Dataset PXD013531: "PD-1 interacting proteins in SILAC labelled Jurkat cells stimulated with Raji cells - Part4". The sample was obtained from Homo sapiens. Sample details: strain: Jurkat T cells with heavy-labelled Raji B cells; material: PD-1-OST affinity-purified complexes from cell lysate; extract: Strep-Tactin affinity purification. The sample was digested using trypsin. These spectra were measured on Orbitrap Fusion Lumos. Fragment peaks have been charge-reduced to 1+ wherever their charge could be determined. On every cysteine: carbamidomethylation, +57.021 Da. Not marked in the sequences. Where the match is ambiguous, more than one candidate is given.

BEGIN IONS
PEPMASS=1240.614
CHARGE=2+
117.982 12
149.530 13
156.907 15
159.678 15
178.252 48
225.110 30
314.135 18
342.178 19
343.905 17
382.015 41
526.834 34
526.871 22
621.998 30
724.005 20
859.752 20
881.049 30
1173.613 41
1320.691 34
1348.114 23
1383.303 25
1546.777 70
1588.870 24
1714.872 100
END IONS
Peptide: YILSDSSPAPEFPLAYLTSENR(+10) [0.60]
What each peak is:
1173.613  y10+
1320.691  y11+
1546.777  y13+
1714.872  y15+